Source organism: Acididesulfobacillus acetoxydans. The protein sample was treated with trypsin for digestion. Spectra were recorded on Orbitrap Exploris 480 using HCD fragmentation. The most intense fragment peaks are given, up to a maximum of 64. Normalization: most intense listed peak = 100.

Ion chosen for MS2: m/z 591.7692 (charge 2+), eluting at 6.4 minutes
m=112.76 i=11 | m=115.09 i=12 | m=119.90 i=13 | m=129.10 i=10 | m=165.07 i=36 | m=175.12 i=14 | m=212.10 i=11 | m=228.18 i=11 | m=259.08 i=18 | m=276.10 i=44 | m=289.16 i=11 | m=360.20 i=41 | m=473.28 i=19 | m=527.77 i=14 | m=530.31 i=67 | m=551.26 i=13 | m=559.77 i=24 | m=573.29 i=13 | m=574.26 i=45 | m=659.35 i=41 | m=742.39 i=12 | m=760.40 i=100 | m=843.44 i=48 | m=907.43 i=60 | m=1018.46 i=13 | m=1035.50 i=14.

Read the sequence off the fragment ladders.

The 2+ precursor ion, m/z 591.7692, has neutral mass 1181.524 Da.

Here is the y series, read from the C-terminus and starting from water plus a proton (19.018):
y1 175.12: +156.10 = R
y2 289.16: +114.04 = N
y3 360.20: +71.04 = A
y4 473.28: +113.08 = L/I
y5 530.31: +57.03 = G
y6 659.35: +129.04 = E
y7 760.40: +101.05 = T
y8 907.43: +147.03 = M(+15.99)
y9 1035.50: +128.07 = Q
Intact peptide (MH+) less the final y ion: 147.03 = M(+15.99)

M[Oxidation]QM[Oxidation]TEGIANR is the matched peptide, and its calculated mass is 1181.517 Da. Caveat: nothing in these steps tells L from I.

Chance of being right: 0.99
Peak annotations: y_1 175.12 | y_2 289.16 | y_3 360.20 | y_4 473.28 | y_5 530.31 | y_6 659.35 | y_7 760.40 | y_8 907.43 | y_9 1035.50 | b_2 276.10 | y_7-H2O 742.39 | y_8-CH4SO 843.44 | y_9-NH3 1018.46 | b_2-CH4SO 212.10 | b_2-NH3 259.08 | parent-CH4SO++ 559.77